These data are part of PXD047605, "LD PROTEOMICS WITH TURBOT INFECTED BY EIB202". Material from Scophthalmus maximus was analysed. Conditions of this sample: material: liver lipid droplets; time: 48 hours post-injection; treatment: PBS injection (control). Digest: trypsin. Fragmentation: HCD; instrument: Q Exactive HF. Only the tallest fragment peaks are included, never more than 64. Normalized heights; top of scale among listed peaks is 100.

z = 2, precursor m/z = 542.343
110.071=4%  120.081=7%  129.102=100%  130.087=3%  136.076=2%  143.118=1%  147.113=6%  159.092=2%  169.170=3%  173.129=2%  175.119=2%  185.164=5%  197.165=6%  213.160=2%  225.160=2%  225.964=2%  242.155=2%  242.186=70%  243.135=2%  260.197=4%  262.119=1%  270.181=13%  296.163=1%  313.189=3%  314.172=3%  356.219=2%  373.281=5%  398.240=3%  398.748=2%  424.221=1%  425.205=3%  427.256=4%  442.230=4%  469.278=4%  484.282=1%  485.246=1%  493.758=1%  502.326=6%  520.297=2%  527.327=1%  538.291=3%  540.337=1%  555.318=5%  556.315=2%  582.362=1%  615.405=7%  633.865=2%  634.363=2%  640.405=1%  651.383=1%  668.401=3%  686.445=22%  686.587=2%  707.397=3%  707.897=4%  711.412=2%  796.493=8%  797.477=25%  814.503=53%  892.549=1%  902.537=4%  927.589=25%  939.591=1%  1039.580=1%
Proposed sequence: (cam)-VLQALELLK - medium, 75% or other - very low, 25%
Peak assignments:
mz,ion
129.102,a1+
242.186,a2+
814.503,y7+
927.589,y8+
797.477,y7-NH3+
686.445,y6+
270.181,b2+
796.493,y7-H2O+
615.405,y5+
147.113,y1+
502.326,y4+
373.281,y3+
260.197,y2+
442.230,int. QALE
427.256,int. ALEL
469.278,b4+
398.240,b3+
130.087,y1-NH3+
314.172,int. ALE
313.189,int. LQA
243.135,int. LE
356.219,int. LEL
398.748,y7-H2O++
296.163,int. ALE-H2O
582.362,b5+